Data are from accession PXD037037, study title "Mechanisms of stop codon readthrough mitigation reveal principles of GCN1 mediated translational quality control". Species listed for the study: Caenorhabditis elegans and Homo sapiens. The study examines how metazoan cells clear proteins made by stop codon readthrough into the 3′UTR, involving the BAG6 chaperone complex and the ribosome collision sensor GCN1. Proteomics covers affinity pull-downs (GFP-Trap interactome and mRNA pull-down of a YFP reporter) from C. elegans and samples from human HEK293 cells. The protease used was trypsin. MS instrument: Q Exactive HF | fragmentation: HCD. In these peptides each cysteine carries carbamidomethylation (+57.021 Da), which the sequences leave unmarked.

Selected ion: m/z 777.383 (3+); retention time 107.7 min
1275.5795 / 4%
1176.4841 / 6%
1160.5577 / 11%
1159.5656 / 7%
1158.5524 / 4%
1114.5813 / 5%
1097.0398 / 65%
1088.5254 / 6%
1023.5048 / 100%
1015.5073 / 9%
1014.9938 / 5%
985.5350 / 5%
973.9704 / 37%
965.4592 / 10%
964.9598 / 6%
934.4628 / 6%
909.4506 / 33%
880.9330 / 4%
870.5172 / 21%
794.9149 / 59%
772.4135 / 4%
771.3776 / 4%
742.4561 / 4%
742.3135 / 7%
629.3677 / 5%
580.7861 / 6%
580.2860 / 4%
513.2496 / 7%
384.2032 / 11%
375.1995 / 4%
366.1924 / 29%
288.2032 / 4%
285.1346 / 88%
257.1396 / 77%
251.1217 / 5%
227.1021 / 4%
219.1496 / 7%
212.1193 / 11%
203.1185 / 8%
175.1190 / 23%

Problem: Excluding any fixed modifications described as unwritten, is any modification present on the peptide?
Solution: No.

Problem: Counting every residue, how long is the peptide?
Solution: 20 amino acid residues.

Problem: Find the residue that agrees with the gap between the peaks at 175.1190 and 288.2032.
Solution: The peaks are 113.0842 apart, matching leucine or isoleucine (L/I) with residue mass 113.0841.

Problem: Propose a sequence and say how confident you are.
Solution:
- HFVEGGDFGNREDQINNLLR (prob. 99%)

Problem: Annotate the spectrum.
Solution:
* 175.1190 = y1
* 257.1396 = a2
* 285.1346 = b2
* 288.2032 = y2
* 366.1924 = b3-18
* 384.2032 = b3
* 513.2496 = b4
* 629.3677 = y5
* 742.3135 = b7
* 742.4561 = y6
* 771.3776 = precursor-18(3+)
* 794.9149 = y13(2+)
* 870.5172 = y7
* 880.9330 = y15(2+)
* 909.4506 = y16(2+)
* 964.9598 = y17-18(2+)
* 965.4592 = y17-17(2+)
* 973.9704 = y17(2+)
* 985.5350 = y8
* 1014.9938 = y18-17(2+)
* 1023.5048 = y18(2+)
* 1088.5254 = y19-17(2+)
* 1097.0398 = y19(2+)
* 1114.5813 = y9

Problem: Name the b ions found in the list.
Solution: b2, b3, b4 and b7.

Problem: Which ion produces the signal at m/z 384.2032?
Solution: The ion b3 gives the peak at m/z 384.2032; it corresponds to the first 3 residues (HFV), charge 1+.

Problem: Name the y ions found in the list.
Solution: y1, y2, y5, y6, y7, y8, y9, y13, y15, y16, y17, y18 and y19.